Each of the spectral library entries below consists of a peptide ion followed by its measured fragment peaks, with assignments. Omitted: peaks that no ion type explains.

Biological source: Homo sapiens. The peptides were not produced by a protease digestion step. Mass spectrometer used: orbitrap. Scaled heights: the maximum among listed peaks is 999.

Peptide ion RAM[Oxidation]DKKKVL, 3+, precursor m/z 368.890
84.082 (485) "K-NH3 immonium"
86.097 (999) "L/I immonium"
88.040 (29) "D immonium"
112.087 (27) "R-NH3 immonium"
132.102 (482) "y1"
228.146 (43) "b2"
231.169 (31) "y2"
299.719 (51) "y5-NH3(2+)"
308.232 (316) "y5(2+)"
311.182 (32) "b3-CH4SO"
362.884 (45) "parent-H2O(3+)"
364.696 (32) "b6-H2O(2+)"
373.701 (40) "b6(2+)"
375.184 (26) "b3"
426.210 (564) "b4-CH4SO"
437.750 (182) "b7(2+)"
478.280 (97) "b8-H2O(2+)"
487.361 (143) "y4"
490.208 (309) "b4"
554.308 (54) "b5-CH4SO"
682.403 (69) "b6-CH4SO"
729.368 (35) "b6-NH3"
746.395 (86) "b6"
909.562 (200) "b8-CH4SO"
973.560 (197) "b8"
Match probability: 99%

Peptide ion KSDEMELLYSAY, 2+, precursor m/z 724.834
102.055 (30) "E immonium"
131.081 (110) "internal SA-CO"
136.075 (999) "Y immonium"
159.076 (133) "internal SA"
182.081 (579) "y1"
223.107 (40) "internal YS-CO"
233.092 (124) "internal YS-H2O"
251.102 (38) "internal YS"
253.118 (240) "y2"
340.153 (33) "y3"
442.196 (28) "b4-H2O"
720.290 (177) "b6"
833.369 (778) "b7"
928.453 (38) "b8-H2O"
946.451 (720) "b8"
1109.520 (47) "b9"
1178.528 (52) "b10-H2O"
Match probability: 99%

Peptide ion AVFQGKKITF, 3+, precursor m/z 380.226
84.044 (60) "Q-NH3 immonium"
84.081 (92) "K-NH3 immonium"
86.097 (487) "L/I immonium"
120.081 (999) "F immonium"
143.118 (823) "a2"
166.086 (181) "y1"
171.112 (132) "b2"
219.149 (128) "internal VF-CO"
247.143 (35) "internal VF"
267.134 (142) "y2"
276.134 (146) "internal FQ"
314.219 (49) "internal GKK"
427.303 (133) "internal GKKI"
508.311 (56) "y4"
675.417 (36) "y6-H2O"
693.428 (318) "y6"
821.485 (153) "y7"
968.555 (432) "y8"
1067.623 (55) "y9"
Match probability: 99%

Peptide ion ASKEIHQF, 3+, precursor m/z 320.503
84.045 (265) "E-H2O immonium"
84.081 (277) "K-NH3 immonium"
101.071 (322) "Q immonium"
110.071 (274) "H immonium"
120.081 (999) "F immonium"
131.081 (73) "a2"
159.076 (58) "b2"
166.086 (118) "y1"
276.134 (142) "y2-H2O"
277.117 (105) "y2-NH3"
294.144 (47) "y2"
327.166 (47) "internal SKE-H2O"
345.175 (58) "internal SKE"
379.206 (62) "internal IHQ"
380.192 (179) "internal EIH"
392.699 (105) "y6-NH3(2+)"
414.175 (70) "y3-NH3"
416.215 (37) "b4"
431.204 (140) "y3"
527.255 (99) "y4-NH3"
655.318 (38) "y5-H2O"
656.304 (192) "y5-NH3"
666.358 (210) "b6"
673.324 (114) "y5"
871.427 (249) "y7-NH3"
888.456 (65) "y7"
959.493 (306) "parent"
Match probability: 99%